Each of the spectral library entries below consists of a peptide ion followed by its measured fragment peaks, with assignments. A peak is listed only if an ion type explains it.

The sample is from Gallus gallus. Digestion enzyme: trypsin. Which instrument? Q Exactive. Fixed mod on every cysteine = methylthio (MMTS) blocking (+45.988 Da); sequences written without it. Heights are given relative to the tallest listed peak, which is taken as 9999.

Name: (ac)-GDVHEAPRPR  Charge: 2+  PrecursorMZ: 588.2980
110.072; 7128 immonium H
175.119; 2824 y1
272.169; 2114 y2
423.225; 2295 y7-NH3(2+)
431.736; 4882 y7(2+)
451.194; 3005 b4
481.270; 9999 y8(2+)
508.297; 1356 y4-NH3
579.782; 5566 precursor-NH3(2+)
596.363; 2851 y5
651.274; 1169 b6
708.380; 2451 y6-NH3
725.406; 2430 y6
845.435; 1255 y7-NH3
862.466; 1136 y7
Posterior probability: 99%

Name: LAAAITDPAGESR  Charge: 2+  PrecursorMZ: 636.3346
102.054; 1372 immonium E
175.119; 2683 y1
185.126; 6215 b2
214.120; 1683 int AAA
256.165; 3425 b3
299.208; 1046 a4
327.200; 2644 b4
616.305; 9999 y6
731.324; 1283 y7
832.378; 5082 y8
945.460; 2297 y9
1016.500; 1603 y10
1087.540; 1229 y11
Posterior probability: 99%

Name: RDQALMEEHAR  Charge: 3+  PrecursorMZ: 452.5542
102.055; 2042 immonium E
104.053; 4218 immonium M
110.072; 7563 immonium H
175.118; 3564 y1
181.109; 1747 int HA-CO
192.109; 1482 y3(2+)
200.601; 726 b3(2+)
209.103; 3086 int HA
246.156; 2062 y2
247.627; 1107 y4-H2O(2+)
272.135; 1053 b2
312.148; 920 y5-H2O(2+)
366.189; 768 y3-NH3
383.212; 3979 y3
386.674; 662 y6(2+)
400.194; 4536 b3
443.236; 4353 a4
471.231; 9999 b4
494.245; 819 y4-H2O
512.258; 3962 y4
556.320; 3569 a5
584.316; 7128 b5
623.289; 1435 y5-H2O
641.300; 6552 y5
687.359; 1009 a6
715.356; 1842 b6
772.341; 5366 y6
816.403; 724 a7
844.397; 1066 b7
885.422; 670 y7
Posterior probability: 99%

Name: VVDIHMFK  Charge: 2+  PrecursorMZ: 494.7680
110.072; 9999 immonium H
120.081; 6293 immonium F
129.102; 8873 y1-H2O
147.113; 4503 y1
294.180; 1691 y2
366.177; 6353 int DIH
425.225; 1647 y3
465.245; 1654 int VDIH
497.219; 2464 int DIHM
562.281; 3198 y4
675.371; 1668 y5
790.392; 4763 y6
889.461; 2199 y7
Posterior probability: 99%